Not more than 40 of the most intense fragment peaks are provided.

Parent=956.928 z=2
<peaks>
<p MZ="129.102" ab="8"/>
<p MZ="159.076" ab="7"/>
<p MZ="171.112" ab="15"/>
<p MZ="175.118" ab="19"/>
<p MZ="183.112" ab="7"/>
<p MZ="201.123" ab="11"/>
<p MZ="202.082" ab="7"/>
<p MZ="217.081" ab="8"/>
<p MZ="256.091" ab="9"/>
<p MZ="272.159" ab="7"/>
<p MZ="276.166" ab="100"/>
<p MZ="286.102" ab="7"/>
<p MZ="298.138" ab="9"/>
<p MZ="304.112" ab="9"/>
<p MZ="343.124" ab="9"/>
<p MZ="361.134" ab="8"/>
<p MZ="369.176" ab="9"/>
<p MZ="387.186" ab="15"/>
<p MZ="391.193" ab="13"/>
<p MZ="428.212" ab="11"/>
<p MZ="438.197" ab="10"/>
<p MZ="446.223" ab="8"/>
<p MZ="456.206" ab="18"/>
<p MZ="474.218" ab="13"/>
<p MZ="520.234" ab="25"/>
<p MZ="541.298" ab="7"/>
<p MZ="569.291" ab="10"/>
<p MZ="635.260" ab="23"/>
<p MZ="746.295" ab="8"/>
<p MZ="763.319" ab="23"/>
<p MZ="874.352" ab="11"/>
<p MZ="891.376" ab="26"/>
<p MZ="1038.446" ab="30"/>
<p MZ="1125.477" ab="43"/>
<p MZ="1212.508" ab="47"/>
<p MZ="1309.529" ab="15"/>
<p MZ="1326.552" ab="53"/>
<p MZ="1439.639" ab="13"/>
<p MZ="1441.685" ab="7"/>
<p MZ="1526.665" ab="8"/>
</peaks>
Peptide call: LGTDSLNSSFQQDEDTR
Reliability: high
Mods: none | Chemical formula: C77H121N23O34 | Intensity explained: 90% | Bond coverage: 15 of 16 | Source protein: LD23155p (Rbpn-5, Q9W2M0) | Residues: 173-189 | Order taken from the database: L1-G2
Peaks accounted for: y2 (276.166); y11 (1326.552); y10 (1212.508); y9 (1125.477); y8 (1038.446); y7 (891.376); y4 (520.234); y5 (635.260); y6 (763.319); y1 (175.118); b5-H2O (456.206); y11-NH3 (1309.529); b2 (171.112); b4 (387.186); b5 (474.218); y3 (391.193); y12 (1439.639); y7-NH3 (874.352); int SL (201.123); b6-H2O (569.291); b4-H2O (369.176); int TDS (304.112); int TD (217.081); y13 (1526.665); y6-NH3 (746.295); int GTDS (361.134); a5 (446.223); int SL-H2O (183.112); int TDS-H2O (286.102); int GT (159.076); int NS (202.082); b3 (272.159)

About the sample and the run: The analysed material came from Drosophila melanogaster. Proteolysis was carried out with trypsin. The peptide ions were fragmented by HCD; the mass spectrometer was Q Exactive.